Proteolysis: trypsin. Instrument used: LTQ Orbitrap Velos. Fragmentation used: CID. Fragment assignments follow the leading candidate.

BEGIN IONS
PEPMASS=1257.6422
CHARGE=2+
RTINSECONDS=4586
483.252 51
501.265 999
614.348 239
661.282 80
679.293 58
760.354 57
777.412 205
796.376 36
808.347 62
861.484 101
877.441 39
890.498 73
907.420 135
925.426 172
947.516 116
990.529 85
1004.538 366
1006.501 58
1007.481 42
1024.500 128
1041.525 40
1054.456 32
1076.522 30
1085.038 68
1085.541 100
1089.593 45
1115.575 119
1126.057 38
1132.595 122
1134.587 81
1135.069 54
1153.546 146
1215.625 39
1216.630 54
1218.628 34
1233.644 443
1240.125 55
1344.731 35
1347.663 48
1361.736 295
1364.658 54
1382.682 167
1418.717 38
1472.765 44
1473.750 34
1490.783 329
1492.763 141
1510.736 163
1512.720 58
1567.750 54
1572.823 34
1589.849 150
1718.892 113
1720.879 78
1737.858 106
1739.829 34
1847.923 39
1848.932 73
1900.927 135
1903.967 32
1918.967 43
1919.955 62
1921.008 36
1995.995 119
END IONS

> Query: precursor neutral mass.
That works out to 2513.270 Da: (m/z − 1.00728) × 2.

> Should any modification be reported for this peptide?
No, there is none to report.

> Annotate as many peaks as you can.
483.252 [y5-H2O]; 501.265 [y5]; 614.348 [y6]; 777.412 [y7]; 796.376 [b7]; 890.498 [y8]; 907.420 [b8-H2O]; 925.426 [b8]; 947.516 [y9]; 1004.538 [y10]; 1024.500 [b9]; 1041.525 [y19++]; 1076.522 [y20-NH3++]; 1085.038 [y20++]; 1085.541 [y20++ iso1]; 1115.575 [y11-NH3]; 1126.057 [y21-NH3++]; 1132.595 [y11]; 1153.546 [b10]; 1215.625 [y12-H2O]; 1216.630 [y12-NH3]; 1233.644 [y12]; 1361.736 [y13]; 1364.658 [b12-H2O]; 1382.682 [b12]; 1472.765 [y14-H2O]; 1473.750 [y14-NH3]; 1490.783 [y14]; 1510.736 [b13]; 1567.750 [b14]; 1572.823 [y15-NH3]; 1589.849 [y15]; 1718.892 [y16]; 1737.858 [b16]; 1847.923 [y17]; 1848.932 [y17 iso1]; 1900.927 [b17]; 1918.967 [y18]; 1919.955 [y18 iso1]; 1995.995 [b18-H2O]

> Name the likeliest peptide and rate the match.
1) VFVSYAEEVEKTQGGLYIPDAAK, probability 0.99